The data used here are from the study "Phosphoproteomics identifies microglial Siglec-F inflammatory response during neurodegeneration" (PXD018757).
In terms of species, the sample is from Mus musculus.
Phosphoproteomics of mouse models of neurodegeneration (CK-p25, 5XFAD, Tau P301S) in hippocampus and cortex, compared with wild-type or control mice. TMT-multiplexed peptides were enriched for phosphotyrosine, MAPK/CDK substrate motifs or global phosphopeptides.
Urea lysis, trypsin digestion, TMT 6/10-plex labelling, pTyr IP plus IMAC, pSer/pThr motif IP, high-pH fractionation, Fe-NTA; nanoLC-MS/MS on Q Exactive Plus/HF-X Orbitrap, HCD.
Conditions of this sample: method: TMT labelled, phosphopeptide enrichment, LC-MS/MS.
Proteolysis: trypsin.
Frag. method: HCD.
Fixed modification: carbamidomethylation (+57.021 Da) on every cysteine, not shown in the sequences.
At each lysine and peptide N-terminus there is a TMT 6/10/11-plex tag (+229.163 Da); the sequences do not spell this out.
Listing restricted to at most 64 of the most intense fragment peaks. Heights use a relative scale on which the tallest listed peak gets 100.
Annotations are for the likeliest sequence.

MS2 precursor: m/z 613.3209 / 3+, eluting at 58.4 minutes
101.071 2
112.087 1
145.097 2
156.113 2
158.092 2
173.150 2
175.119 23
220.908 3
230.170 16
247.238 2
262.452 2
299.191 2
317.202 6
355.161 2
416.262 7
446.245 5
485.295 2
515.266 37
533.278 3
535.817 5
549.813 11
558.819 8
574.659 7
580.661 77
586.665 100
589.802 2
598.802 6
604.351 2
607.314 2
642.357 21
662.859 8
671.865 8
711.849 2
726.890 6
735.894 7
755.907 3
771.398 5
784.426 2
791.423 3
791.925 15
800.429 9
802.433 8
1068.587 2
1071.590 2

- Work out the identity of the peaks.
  [(175.12, "y1"), (416.26, "y3"), (642.36, "y5"), (771.40, "y6"), (317.20, "b1"), (446.25, "b2"), (598.80, "b6^2"), (711.85, "b8^2"), (158.09, "y1-17"), (604.35, "y8-18^2"), (515.27, "b3-98"), (485.30, "b5-98^2"), (549.81, "b6-98^2"), (589.80, "b6-18^2"), (662.86, "b8-98^2"), (726.89, "b9-98^2"), (580.66, "p-98^3"), (607.31, "p-18^3"), (355.16, "int. PEQ"), (101.07, "immonium Q"), (112.09, "immonium R-17"), (230.17, "cleaved tag")]

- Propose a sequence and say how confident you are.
  SES[Phospho]PKEPEQLR
P(correct): 99%
Next best: none

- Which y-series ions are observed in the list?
  y1, y3, y5 and y6.

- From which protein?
  Heterogeneous nuclear ribonucleoprotein A1 (Hnrnpa1, P49312), residues 4 to 14.

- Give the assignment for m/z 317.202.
  The signal at m/z 317.202 is annotated b1: the first residue (S), charge 1+.

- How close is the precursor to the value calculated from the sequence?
  Computed m/z 613.3202, giving +1.1 ppm error.